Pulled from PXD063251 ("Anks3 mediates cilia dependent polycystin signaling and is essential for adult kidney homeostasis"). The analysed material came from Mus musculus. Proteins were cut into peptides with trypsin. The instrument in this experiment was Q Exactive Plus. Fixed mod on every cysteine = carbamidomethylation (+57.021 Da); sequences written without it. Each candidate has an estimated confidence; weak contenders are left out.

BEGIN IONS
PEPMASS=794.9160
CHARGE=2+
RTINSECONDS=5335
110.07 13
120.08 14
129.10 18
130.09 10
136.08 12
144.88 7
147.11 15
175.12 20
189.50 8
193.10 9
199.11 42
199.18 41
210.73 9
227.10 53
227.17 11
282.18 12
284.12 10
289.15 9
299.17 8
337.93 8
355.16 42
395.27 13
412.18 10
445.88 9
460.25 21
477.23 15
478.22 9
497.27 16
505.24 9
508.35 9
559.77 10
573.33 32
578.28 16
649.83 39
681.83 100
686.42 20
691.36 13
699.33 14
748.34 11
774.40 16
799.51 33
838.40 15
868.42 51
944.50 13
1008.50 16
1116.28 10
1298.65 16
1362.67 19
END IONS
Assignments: y1 +K at 147.11; y5 at 477.23; y6 +T at 578.28; y7 +L at 691.36; y8 +M[Oxidation] at 838.40; y10 +GL at 1008.50; y13 +PEQ at 1362.67; y13^2+ at 681.83; b2 +IL at 227.17; y1-H2O at 129.10; y1-NH3 at 130.09; y10-CH4SO at 944.50; y11-H2O^2+ at 559.77; y13-CH4SO at 1298.65; y13-CH4SO^2+ at 649.83; a2 at 199.18; internal QGL at 299.17; internal PEQ at 355.16; internal PEQG at 412.18
Interpretation: ILPEQGLM[Oxidation]LTGSADK
Probability: 99%
Modifications: oxidation on M8 | Theoretical neutral mass: 1587.8178 Da | Precursor mass error: -0.2 ppm | Intensity explained: 46% | Bonds covered: 7 of 14 | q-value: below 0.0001 | Protein match: Phospholipase A-2-activating protein (Plaa, P27612) | Taxon: Mus musculus | Stretches of unproven order: P3-Q5, G6-L7, G11-D14